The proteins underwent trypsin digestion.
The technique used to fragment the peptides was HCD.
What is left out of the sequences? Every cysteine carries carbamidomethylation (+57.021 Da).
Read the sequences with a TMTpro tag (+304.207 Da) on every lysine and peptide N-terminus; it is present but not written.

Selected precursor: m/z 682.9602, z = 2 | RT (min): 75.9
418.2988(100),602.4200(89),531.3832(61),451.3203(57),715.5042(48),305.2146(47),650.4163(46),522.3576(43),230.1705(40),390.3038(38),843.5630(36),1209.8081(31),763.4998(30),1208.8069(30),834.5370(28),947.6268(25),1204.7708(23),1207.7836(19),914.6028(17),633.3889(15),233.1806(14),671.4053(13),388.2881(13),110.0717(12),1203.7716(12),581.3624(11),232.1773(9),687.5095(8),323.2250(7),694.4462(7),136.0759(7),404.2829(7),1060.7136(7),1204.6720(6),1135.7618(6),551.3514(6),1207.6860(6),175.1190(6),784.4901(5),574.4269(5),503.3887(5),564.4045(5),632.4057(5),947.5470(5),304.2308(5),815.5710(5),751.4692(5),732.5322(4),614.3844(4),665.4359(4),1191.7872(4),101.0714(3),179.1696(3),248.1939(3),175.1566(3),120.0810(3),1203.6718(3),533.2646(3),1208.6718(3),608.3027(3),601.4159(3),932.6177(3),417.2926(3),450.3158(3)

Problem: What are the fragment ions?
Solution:
- 451.3203: y1
- 522.3576: y2
- 650.4163: y3
- 763.4998: y4
- 834.5370: y5
- 947.6268: y6
- 418.2988: b1
- 531.3832: b2
- 602.4200: b3
- 715.5042: b4
- 843.5630: b5
- 914.6028: b6
- 632.4057: y3-H2O
- 633.3889: y3-NH3
- 390.3038: a1
- 503.3887: a2
- 574.4269: a3
- 687.5095: a4
- 815.5710: a5
- 101.0714: imm Q
- 305.2146: intact tag

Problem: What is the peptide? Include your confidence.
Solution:
* LLAIQAK (99%)